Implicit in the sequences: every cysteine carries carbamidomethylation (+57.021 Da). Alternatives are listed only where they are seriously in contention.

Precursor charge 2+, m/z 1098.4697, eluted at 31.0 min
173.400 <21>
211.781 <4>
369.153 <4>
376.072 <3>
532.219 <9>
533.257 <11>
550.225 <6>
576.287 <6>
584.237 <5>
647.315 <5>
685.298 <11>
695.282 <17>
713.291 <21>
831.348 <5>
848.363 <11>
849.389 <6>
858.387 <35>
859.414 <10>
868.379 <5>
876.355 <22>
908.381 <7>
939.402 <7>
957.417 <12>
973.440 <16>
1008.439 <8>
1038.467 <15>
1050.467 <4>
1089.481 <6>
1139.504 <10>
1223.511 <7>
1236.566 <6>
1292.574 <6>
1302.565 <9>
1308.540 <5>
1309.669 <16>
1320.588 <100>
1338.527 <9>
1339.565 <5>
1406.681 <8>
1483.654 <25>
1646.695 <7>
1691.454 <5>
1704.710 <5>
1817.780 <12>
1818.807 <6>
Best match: YSGAGGGYYPSYDPNGHAVTY, probability 0.90
Modified residues: none
Precursor mass error: +0.7 ppm
Matched intensity: 56%
Backbone bonds with an ion: 8 of 20
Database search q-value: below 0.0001
From protein: cytochrome-c oxidase (ctaC2, A0A0D8FR91)
Protein positions: 285-305
Organism: Ferrimicrobium acidiphilum
Observed mass: 2194.925 Da
Termini: one end was not made by the enzyme
Residues whose order the peaks leave open: Y1-A4, P10-Y12, P14-N15, G16-V19, T20-Y21
Assigned peaks:
  532.219 b7-H2O
  550.225 b7
  576.287 internal PNGHAV
  647.315 y6
  685.298 a8
  695.282 b8-H2O
  713.291 b8
  848.363 a9
  876.355 b9
  957.417 b19^2
  973.440 y9
  1223.511 b12
  1302.565 y12-H2O
  1320.588 y12
  1338.527 b13
  1483.654 y13
  1817.780 y17

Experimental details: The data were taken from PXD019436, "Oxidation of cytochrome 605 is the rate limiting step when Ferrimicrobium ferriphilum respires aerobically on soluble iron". Sample organism: Ferrimicrobium acidiphilum DSM 19497. The sample: run type: fraction series; strain: DSM 19497; material: cells; fraction: basic reverse phase fraction 08. Peptides were produced with trypsin as the protease. The fragmentation method was HCD, and the measurements were made on Orbitrap Fusion.